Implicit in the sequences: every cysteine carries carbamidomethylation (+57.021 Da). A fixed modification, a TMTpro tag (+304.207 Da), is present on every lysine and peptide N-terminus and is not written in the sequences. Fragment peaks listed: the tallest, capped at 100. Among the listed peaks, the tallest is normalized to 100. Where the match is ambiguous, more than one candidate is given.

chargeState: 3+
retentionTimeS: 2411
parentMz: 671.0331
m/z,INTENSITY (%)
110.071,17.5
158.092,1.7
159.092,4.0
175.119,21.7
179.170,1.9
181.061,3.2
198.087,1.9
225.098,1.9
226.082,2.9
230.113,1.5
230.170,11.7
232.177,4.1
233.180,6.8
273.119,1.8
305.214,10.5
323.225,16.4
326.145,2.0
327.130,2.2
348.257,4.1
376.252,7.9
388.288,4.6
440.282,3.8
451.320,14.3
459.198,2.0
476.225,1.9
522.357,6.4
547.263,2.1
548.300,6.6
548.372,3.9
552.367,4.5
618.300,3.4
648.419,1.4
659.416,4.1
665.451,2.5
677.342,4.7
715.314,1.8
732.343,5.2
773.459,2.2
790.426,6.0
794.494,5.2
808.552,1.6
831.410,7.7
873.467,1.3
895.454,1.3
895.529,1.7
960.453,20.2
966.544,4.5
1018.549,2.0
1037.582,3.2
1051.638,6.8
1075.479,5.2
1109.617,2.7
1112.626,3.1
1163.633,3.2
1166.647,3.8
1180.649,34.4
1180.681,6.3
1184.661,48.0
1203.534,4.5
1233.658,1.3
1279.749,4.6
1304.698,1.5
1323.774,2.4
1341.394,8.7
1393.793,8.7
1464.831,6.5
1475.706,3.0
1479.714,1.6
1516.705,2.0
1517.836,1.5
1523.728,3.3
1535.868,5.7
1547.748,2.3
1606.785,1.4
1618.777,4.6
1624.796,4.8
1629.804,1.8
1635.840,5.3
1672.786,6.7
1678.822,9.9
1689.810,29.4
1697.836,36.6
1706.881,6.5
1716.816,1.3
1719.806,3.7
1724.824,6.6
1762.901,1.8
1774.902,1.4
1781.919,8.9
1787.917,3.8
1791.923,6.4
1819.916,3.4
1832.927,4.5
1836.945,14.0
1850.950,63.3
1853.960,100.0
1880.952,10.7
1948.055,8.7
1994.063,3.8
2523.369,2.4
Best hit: AKQDEVNAAWDR [99%]
Mods: only the fixed ones; Molecular formula: C75[13C]14H141N21[15N]4O27; Monoisotopic mass: 2010.0780 Da; Matched intensity: 19%; Bond coverage: 10 of 11; Source protein: Spectrin alpha chain, erythrocytic 1 (Spta1, D4A678); Taxon: Rattus norvegicus; Precursor neutral mass: 2010.077 Da; Residues the ladder does not order: W10-D11
Ions assigned: 158.09 [y1-NH3], 159.09 [imm. W], 175.12 [y1], 273.12 [y2-NH3], 305.21 [intact tag], 348.26 [a1], 376.25 [b1], 459.20 [y3-NH3], 476.23 [y3], 547.26 [y4], 618.30 [y5], 715.31 [y6-NH3], 732.34 [y6], 808.55 [b2], 831.41 [y7], 960.45 [y8], 1051.64 [b4], 1075.48 [y9], 1180.68 [b5], 1203.53 [y10], 1279.75 [b6], 1393.79 [b7], 1464.83 [b8], 1535.87 [b9], 1635.84 [y11]

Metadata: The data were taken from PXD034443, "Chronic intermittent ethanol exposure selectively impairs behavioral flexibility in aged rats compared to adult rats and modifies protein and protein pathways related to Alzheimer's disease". Species sampled: Rattus norvegicus. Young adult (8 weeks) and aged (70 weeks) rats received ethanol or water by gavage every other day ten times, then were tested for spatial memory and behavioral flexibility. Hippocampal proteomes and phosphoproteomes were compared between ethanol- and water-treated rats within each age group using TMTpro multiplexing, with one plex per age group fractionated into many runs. The sample was digested using trypsin. The instrument was Q Exactive HF.